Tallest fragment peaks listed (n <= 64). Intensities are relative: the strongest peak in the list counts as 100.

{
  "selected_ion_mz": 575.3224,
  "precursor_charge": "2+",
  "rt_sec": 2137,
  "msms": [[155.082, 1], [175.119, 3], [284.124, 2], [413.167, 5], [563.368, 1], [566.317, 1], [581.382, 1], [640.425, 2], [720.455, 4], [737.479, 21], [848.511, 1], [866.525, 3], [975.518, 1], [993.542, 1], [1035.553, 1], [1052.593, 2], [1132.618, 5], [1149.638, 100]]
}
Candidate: PGEEPPIVRR (very strong)
Cleavages seen: 6 of 9
Protein's organism: Homo sapiens
Fragment ions: y1 = 175.119; y5 = 640.425; y6 = 737.479; y7 = 866.525; y9 = 1052.593; b2 = 155.082; b3 = 284.124; b4 = 413.167; b9 = 975.518; y6-NH3 = 720.455; y7-H2O = 848.511; y9-NH3 = 1035.553; p-H2O^2 = 566.317; p = 1149.638; int(PPIVR) = 563.368

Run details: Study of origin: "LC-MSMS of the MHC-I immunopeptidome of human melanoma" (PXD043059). Material from Homo sapiens was analysed. The sample: extract: MHC class I immunoprecipitated peptides. No enzymatic digestion preceded the measurement of these peptides. Spectra were acquired on orbitrap.